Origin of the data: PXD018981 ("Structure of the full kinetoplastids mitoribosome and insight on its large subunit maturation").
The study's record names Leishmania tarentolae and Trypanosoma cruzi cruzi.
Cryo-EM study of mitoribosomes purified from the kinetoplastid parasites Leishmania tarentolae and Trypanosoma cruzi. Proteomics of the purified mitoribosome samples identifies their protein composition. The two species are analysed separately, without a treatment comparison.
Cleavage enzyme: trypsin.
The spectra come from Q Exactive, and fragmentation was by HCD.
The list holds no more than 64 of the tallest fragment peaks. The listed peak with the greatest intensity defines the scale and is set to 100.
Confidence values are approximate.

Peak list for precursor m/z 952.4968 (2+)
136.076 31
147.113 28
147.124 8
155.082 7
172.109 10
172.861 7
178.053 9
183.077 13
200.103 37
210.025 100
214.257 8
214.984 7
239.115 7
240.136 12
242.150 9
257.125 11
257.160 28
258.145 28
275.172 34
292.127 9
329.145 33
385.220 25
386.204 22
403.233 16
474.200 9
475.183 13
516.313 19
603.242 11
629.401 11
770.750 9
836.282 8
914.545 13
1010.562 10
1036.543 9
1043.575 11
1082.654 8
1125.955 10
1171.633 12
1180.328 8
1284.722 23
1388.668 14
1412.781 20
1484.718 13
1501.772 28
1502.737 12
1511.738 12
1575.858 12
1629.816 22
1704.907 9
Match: QAEYQLQERELLQQK
Assignment confidence: 0.99
PTMs: none
Formula: C82H134N24O28
Explained intensity: 70%
Backbone bonds with an ion: 12 of 14
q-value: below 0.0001
Protein: Trichohyalin (LtaPh_2210000, A0A640KG94)
Species: Leishmania tarentolae
Observed mass: 1902.979 Da
Interpreted peaks:
136.076 31 imm. Y
147.113 28 y1
147.124 8 ?
155.082 7 ?
172.109 10 a2
172.861 7 ?
178.053 9 ?
183.077 13 b2-NH3
200.103 37 b2
210.025 100 ?
214.257 8 ?
214.984 7 ?
239.115 7 ?
240.136 12 ?
242.150 9 QL internal
257.125 11 QQ internal
257.160 28 y2-H2O
258.145 28 y2-NH3
275.172 34 y2
292.127 9 YQ internal
329.145 33 b3
385.220 25 y3-H2O
386.204 22 y3-NH3
403.233 16 y3
474.200 9 b4-H2O
475.183 13 b4-NH3
516.313 19 y4
603.242 11 b5-NH3
629.401 11 y5
770.750 9 ?
836.282 8 ?
914.545 13 y7
1010.562 10 ?
1036.543 9 ?
1043.575 11 y8
1082.654 8 ?
1125.955 10 ?
1171.633 12 y9
1180.328 8 ?
1284.722 23 y10
1388.668 14 b11
1412.781 20 y11
1484.718 13 b12-NH3
1501.772 28 b12
1502.737 12 ?
1511.738 12 ?
1575.858 12 y12
1629.816 22 b13
1704.907 9 y13